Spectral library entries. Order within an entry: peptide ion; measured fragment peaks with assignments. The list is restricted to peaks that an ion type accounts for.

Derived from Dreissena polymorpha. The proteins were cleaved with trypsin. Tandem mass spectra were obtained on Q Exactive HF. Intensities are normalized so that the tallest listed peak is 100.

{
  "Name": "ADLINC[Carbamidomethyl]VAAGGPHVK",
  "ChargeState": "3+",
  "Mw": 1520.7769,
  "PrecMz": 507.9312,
  "mass_to_charge": [110.0716, 129.1022, 130.0861, 133.0432, 147.1128, 159.0766, 187.0713, 300.1561, 480.2888, 594.3375, 665.3740, 736.4103, 835.4795],
  "height": [85, 100, 42, 9, 50, 24, 22, 25, 10, 37, 49, 66, 22],
  "annotation": ["immonium H", "y1-H2O+", "y1-NH3+", "immonium C(cam)", "y1+", "a2+", "b2+", "b3+", "y4+", "y6+", "y7+", "y8+", "y9+"]
}
Est. probability: 99%

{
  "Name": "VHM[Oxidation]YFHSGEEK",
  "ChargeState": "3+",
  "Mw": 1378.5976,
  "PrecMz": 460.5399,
  "mass_to_charge": [102.0550, 110.0716, 120.0810, 129.1024, 130.0862, 136.0761, 147.1128, 209.1400, 225.0977, 237.1344, 258.1446, 274.1023, 276.1551, 285.1334, 334.6492, 343.6585, 384.1669, 411.1624, 462.2198, 531.2364, 549.2515, 595.2308, 668.2963, 686.3086, 833.3726],
  "height": [6, 100, 15, 29, 20, 5, 16, 10, 4, 27, 18, 4, 11, 4, 7, 6, 9, 5, 8, 10, 22, 4, 4, 8, 6],
  "annotation": ["immonium E", "immonium H", "immonium F", "y1-H2O+", "y1-NH3+", "immonium Y", "y1+", "a2+", "internal-HS", "b2+", "y2-H2O+", "internal-SGE", "y2+", "internal-FH", "y6-H2O++", "y6++", "b3+", "internal-HSGE", "y4+", "y5-H2O+", "y5+", "internal-HM[Oxidation]YF", "y6-H2O+", "y6+", "y7+"]
}
Est. probability: 99%